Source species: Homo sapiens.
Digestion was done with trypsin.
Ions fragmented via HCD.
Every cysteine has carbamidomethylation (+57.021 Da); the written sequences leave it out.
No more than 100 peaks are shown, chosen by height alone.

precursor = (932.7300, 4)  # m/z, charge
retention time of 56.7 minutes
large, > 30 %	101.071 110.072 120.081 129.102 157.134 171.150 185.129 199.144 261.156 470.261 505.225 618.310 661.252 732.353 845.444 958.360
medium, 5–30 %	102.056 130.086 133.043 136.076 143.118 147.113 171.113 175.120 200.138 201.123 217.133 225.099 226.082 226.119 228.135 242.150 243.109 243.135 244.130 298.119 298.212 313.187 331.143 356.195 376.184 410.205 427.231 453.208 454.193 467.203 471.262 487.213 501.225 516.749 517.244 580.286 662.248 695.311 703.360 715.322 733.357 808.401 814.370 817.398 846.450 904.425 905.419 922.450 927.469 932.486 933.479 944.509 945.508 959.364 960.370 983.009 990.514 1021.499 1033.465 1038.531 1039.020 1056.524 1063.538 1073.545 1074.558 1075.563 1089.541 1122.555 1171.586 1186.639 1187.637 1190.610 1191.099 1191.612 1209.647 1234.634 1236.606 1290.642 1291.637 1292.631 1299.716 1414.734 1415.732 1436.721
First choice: ALQNLDLSHNQISSLQGLENHDLLEVINLEDNK as its M+1 isotope - highly likely, 90%
Mods: none
Formula: C159H260N46O57
Theoretical neutral mass: 3725.8860 Da
Explained intensity: 52%
Bonds covered: 19 of 32
Source protein: Leucine-rich repeat and guanylate kinase domain-containing protein (LRGUK, Q96M69)
Species: Homo sapiens
Observed mass: 3726.891 Da (M+1 peak)
Marked peaks: y_1 147.113 | y_2 261.156 | y_3 376.184 | y_4 505.225 | y_5 618.310 | y_6 732.353 | y_7 845.444 | y_8 944.509 | y_9 1073.545 | y_10 1186.639 | y_11 1299.716 | y_12 1414.734 | y_17²⁺ 983.009 | y_21²⁺ 1190.610 | y_25²⁺ 1436.721 | b_2 185.129 | b_3 313.187 | b_4 427.231 | b_11 1234.634 | y_1-H2O 129.102 | y_1-NH3 130.086 | y_2-NH3 244.130 | y_4-H2O 487.213 | y_6-NH3 715.322 | y_8-NH3 927.469 | y_9-NH3 1056.524 | y_18-NH3²⁺ 1038.531 | b_4-NH3 410.205 | b_10-NH3 1089.541 | a_2 157.134 | prec⁴⁺ 932.486 | int LQN 356.195 | int DLSH 453.208 | int SHNQ 467.203 | int INLE 470.261 | imm. Q 101.071 | imm. E 102.056 | imm. H 110.072 | int INLE iso1 471.262 | y_6 iso1 733.357 | y_7 iso1 846.450 | y_8 iso1 945.508 | y_9 iso1 1074.558 | y_9 iso2 1075.563 | y_10 iso1 1187.637 | y_12 iso1 1415.732